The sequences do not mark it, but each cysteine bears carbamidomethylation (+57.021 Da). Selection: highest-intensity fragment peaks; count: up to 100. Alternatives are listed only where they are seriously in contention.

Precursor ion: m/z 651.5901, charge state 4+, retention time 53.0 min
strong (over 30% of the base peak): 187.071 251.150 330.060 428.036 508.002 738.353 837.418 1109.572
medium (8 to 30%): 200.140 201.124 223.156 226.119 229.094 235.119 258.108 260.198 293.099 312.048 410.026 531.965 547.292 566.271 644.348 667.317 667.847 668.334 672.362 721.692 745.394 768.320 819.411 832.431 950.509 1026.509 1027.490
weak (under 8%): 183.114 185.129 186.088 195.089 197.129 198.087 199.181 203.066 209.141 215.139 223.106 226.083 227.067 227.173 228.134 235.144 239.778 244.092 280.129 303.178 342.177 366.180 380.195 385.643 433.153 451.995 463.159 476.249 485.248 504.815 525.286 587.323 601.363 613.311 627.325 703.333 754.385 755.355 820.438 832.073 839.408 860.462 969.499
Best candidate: HLTFNGKPVDPQATFLVATNNYR 90%
Mods: none
Molecular formula: C118H179N33O34
Monoisotopic mass: 2602.3292 Da
Precursor mass error: +0.8 ppm
Matched intensity: 31%
Backbone bonds with an ion: 9 of 22
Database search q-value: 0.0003
Stretches of unproven order: H1-L2, T3-N5, G6-D10, P11-Q12, A13-F15, N20-R23
Ions assigned: 223.156 = a(2) | 251.150 = b(2) | 476.249 = internal LTFN | 566.271 = y(4) | 613.311 = b(5) | 667.317 = y(5) | 667.847 = b(12)++ | 738.353 = y(6) | 819.411 = y(7)-H2O | 837.418 = y(7) | 950.509 = y(8) | 1109.572 = b(10)

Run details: Digestion: trypsin.